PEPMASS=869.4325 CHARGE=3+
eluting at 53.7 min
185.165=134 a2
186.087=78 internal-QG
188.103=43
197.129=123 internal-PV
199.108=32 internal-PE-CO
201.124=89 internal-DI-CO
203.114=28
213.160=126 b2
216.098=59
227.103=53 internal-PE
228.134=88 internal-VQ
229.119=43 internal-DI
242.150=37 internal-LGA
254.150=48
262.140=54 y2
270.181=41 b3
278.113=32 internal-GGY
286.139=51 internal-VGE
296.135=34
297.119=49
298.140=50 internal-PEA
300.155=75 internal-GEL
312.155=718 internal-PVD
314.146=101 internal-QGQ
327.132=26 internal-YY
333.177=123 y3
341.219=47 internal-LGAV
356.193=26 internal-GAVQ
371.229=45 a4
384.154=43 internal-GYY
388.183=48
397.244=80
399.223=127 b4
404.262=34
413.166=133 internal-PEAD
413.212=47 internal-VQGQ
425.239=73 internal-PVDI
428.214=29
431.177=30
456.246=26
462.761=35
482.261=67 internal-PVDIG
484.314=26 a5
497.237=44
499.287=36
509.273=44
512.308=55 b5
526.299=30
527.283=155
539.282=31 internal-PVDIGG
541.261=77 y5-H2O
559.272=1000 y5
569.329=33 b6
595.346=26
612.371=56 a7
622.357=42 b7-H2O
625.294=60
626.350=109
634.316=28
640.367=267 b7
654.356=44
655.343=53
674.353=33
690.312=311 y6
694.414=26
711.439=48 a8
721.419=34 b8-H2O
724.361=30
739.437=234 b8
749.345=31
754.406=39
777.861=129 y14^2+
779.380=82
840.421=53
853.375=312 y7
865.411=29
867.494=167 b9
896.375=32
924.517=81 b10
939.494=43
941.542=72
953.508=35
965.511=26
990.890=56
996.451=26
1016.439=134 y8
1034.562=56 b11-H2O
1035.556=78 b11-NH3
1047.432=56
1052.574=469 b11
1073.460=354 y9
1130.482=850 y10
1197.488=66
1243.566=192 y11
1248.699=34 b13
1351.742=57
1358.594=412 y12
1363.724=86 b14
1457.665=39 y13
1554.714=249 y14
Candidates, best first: {"IVGELGAVQGQPVDIGGYYMPEADK": "firm"}
Mods: none
Error: +0.9 ppm
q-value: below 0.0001
Source protein: Isocitrate dehydrogenase [NADP] (icd2, Q0JZW1)
Taxon: Cupriavidus necator
Residues whose order the peaks leave open: I1-V2, P21-E22, D24-K25

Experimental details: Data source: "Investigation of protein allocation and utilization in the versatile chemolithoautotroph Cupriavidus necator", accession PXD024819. organism=Cupriavidus necator H16. Experimental condition: strain: H16 (DSM 428); genome: GCA_000009285.2; material: whole cells; setting: chemostat steady state; medium: minimal medium, ammonium limitation (fructose carbon source); dilution rate: 0.25 per hour. Proteins were cut into peptides with trypsin. MS/MS on Q Exactive HF, fragmentation by HCD.